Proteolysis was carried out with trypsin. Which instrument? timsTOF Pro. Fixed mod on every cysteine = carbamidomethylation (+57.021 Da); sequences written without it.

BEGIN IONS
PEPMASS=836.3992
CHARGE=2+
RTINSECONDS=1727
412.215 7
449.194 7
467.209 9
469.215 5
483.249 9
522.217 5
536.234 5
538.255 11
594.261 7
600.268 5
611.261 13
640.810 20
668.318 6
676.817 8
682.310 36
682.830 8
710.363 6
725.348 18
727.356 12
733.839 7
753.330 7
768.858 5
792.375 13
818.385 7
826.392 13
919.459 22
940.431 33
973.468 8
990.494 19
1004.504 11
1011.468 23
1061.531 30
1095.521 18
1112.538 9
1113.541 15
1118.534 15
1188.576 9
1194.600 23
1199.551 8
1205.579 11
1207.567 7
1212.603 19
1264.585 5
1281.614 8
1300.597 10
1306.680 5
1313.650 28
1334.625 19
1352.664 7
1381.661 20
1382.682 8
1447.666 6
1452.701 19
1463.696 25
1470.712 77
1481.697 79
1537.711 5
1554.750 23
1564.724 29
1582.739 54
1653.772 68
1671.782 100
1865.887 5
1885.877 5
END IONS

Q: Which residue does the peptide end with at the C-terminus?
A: It is alanine (A).

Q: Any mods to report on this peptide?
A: No reportable modification.

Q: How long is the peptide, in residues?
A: A total of 17 residues.

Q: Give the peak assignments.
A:
y4 467.21
y6 +GS 611.26
y7 +A 682.31
y8 +A 753.33
y15 1470.71
b4 412.22
b5 +A 483.25
b9 919.46
b10 +A 990.49
b11 +A 1061.53
b12 +G 1118.53
b13 +S 1205.58
b14 +F 1352.66
b14^2 676.82
b15 +E 1481.70
b16 +T 1582.74
y4-H2O 449.19
y5-H2O 536.23
y15-H2O 1452.70
b10-NH3 973.47
b13-NH3 1188.58
b14-H2O 1334.63
b14-NH3^2 668.32
b15-H2O 1463.70
b16-H2O 1564.72
a16 1554.75
parent 1671.78

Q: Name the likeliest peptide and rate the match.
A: NSPLAADHIAAGSFETA (99%)

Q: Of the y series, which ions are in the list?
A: y4, y6, y7, y8 and y15.